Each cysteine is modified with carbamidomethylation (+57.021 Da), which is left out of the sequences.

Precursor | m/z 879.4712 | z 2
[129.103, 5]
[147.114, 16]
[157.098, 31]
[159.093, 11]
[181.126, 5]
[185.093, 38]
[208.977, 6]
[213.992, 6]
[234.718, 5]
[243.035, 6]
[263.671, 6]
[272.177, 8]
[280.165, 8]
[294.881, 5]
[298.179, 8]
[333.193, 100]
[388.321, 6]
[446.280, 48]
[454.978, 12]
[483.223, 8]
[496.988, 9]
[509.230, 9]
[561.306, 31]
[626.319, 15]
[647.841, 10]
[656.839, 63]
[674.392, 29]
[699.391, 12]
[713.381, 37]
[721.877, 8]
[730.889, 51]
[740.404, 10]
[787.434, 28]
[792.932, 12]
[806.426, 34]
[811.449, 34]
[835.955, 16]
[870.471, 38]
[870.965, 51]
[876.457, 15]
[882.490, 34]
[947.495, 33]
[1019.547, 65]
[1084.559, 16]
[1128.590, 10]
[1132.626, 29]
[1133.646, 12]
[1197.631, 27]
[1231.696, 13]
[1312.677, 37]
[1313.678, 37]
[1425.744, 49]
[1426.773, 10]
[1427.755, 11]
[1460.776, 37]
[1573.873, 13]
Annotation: 129.103 [y1-H2O]; 147.114 [y1]; 157.098 [a2]; 159.093 [immonium W]; 185.093 [b2]; 280.165 [b3-H2O]; 298.179 [b3]; 333.193 [y2]; 446.280 [y3]; 509.230 [b6-H2O]; 561.306 [y4]; 626.319 [b7]; 647.841 [b13-H2O^2+]; 656.839 [b13^2+]; 674.392 [y5]; 713.381 [b14^2+]; 721.877 [y13-H2O^2+]; 730.889 [y13^2+]; 787.434 [y14^2+]; 806.426 [b15^2+]; 811.449 [y6]; 835.955 [y15^2+]; 870.471 [precursor-H2O^2+]; 870.965 [precursor-NH3^2+]; 876.457 [b9]; 882.490 [y7]; 947.495 [b10]; 1019.547 [y8]; 1084.559 [b11]; 1132.626 [y9]; 1197.631 [b12]; 1231.696 [y10]; 1312.677 [b13]; 1313.678 [b13 isotope]; 1425.744 [b14]; 1460.776 [y13]; 1573.873 [y14]
Top hit: SPLGGDVLHAHLDIWK
Certainty: secure, 99%
Molecular formula: C81H124N22O22; Calculated mass: 1756.9261 Da; Precursor error: +1.0 ppm; Protein: SAM pointed domain-containing Ets transcription factor (SPDEF, O95238); Species: Homo sapiens

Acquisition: The origin of the sample is Homo sapiens. Digest: trypsin. The experiment used HCD for fragmentation.